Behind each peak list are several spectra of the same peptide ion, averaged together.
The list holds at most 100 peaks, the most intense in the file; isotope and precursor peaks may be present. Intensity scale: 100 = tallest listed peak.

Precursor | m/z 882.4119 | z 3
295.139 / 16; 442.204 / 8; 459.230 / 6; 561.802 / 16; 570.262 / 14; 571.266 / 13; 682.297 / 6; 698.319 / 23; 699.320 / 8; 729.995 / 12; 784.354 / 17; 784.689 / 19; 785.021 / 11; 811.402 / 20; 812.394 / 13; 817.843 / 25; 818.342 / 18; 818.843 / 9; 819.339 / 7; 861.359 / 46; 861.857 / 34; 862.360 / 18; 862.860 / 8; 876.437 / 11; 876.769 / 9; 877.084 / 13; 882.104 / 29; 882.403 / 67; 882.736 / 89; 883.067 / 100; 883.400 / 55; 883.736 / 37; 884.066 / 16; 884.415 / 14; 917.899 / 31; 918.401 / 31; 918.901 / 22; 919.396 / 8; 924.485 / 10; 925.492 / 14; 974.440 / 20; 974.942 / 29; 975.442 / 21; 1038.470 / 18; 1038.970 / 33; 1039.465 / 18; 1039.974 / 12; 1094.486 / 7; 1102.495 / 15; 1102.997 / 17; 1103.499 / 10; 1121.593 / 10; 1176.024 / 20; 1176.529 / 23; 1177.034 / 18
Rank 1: FFFQQLISGVSYC[+57.0215]HSMQIC[+57.0215]HR
Certainty: 0.90
PTMs: carbamidomethylation on C13 and carbamidomethylation on C19
Chemical formula: C118H173N33O31S3
Matched intensity: 82%
Peak labels: 295.14 is b2 | 442.20 is b3 | 570.26 is b4 | 698.32 is b5 | 699.32 is b5 isotope | 784.35 is y19+++ | 784.69 is y19+++ isotope | 785.02 is y19+++ 2nd isotope | 811.40 is b6 | 812.39 is b6 isotope | 817.84 is y13++ | 818.34 is y13++ isotope | 818.84 is y13++ 2nd isotope | 819.34 is y13++ 3rd isotope | 861.36 is y14++ | 861.86 is y14++ isotope | 862.36 is y14++ 2nd isotope | 862.86 is y14++ 3rd isotope | 882.40 is precursor+++ | 882.74 is precursor+++ isotope | 883.07 is precursor+++ 2nd isotope | 883.40 is precursor+++ 3rd isotope | 917.90 is y15++ | 918.40 is y15++ isotope | 918.90 is y15++ 2nd isotope | 919.40 is y15++ 3rd isotope | 924.49 is b7 | 974.44 is y16++ | 974.94 is y16++ isotope | 975.44 is y16++ 2nd isotope | 1038.47 is y17++ | 1038.97 is y17++ isotope | 1039.47 is y17++ 2nd isotope | 1039.97 is y17++ 3rd isotope | 1102.50 is y18++ | 1103.00 is y18++ isotope | 1103.50 is y18++ 2nd isotope | 1176.02 is y19++ | 1176.53 is y19++ isotope | 1177.03 is y19++ 2nd isotope

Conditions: The sample analysed here came from Zea mays. Precursors were fragmented using CID.